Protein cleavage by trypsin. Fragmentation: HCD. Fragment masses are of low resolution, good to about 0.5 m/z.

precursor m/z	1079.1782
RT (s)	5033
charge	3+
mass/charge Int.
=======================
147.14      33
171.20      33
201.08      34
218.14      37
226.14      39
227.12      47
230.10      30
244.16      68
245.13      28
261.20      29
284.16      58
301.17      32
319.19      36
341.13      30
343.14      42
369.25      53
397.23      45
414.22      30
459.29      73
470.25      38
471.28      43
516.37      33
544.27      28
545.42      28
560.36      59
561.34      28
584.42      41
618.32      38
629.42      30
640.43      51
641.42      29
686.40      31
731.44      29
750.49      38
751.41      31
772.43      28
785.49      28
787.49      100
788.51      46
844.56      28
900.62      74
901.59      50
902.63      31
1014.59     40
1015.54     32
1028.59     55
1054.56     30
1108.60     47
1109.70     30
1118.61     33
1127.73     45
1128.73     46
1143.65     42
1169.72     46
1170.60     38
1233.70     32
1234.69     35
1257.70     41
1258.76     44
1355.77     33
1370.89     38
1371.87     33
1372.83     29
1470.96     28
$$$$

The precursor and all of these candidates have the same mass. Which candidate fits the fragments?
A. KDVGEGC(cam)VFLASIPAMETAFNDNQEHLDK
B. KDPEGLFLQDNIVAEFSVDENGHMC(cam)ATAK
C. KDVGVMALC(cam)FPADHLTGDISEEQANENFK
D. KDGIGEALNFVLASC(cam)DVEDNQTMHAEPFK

(B)
Looking at matched b and y ions, we get 8 for A, 17 for B, 8 for C and 10 for D.

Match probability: 0.98
Fragment assignments: 147.14 (y1); 171.20 (b3++); 218.14 (y2); 244.16 (b2); 319.19 (y3); 341.13 (b3 or y6++); 470.25 (b4); 629.42 (b11++); 640.43 (b6); 787.49 (b7); 788.51 (b7 13C); 900.62 (b8); 901.59 (b8 13C); 1028.59 (b9); 1118.61 (y10); 1143.65 (b10); 1233.70 (y11); 1257.70 (b11); 1370.89 (b12); 1371.87 (b12 13C)